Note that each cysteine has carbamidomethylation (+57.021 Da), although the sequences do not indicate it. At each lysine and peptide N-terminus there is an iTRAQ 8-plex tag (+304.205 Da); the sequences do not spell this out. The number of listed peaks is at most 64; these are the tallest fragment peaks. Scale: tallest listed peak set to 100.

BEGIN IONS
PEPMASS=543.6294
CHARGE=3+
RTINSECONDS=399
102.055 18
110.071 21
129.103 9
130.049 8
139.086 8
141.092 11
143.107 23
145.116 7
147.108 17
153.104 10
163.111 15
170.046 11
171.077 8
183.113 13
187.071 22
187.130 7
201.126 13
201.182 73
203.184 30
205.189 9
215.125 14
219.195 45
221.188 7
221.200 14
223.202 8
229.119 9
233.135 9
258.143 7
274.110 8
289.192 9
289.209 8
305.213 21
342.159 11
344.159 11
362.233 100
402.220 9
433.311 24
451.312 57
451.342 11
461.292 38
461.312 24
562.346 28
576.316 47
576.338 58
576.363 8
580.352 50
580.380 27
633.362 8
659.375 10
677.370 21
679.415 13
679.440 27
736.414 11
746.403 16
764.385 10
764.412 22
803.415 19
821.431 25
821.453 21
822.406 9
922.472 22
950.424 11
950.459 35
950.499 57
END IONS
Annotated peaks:
m/z 451.31: y1
m/z 580.35: y2
m/z 679.44: y3
m/z 362.23: b1
m/z 576.34: b3
m/z 677.37: b4
m/z 764.41: b5
m/z 821.43: b6
m/z 950.46: b7
m/z 562.35: y2-H2O
m/z 659.38: b4-H2O
m/z 746.40: b5-H2O
m/z 803.42: b6-H2O
m/z 433.31: a2
m/z 736.41: a5
m/z 922.47: a7
m/z 102.06: Imm-E
m/z 305.21: tag ion
Proposed peptides: {"GVDTSGEVEK": "very high, 99%"}
Modified residues: only the fixed ones; Formula: C55[13C]14H117N17[15N]2O25; Share of listed intensity explained: 42%; Backbone bonds with an ion: 8 of 9; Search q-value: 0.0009; Protein match: Tyrosinase copper-binding domain-containing protein (Ahy_B03g063277, A0A444ZWV1); Protein positions: 272-281; Protein's organism: Arachis hypogaea; Residues whose order the peaks leave open: V2-D3

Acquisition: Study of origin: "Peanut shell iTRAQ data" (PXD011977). The sample comes from Arachis hypogaea. Sample conditions: run type: fraction series; material: shell; extract: high-pH reversed-phase peptide fraction; itraq channels: mixed treatment conditions. Proteins were digested with trypsin. The instrument used was TripleTOF 5600.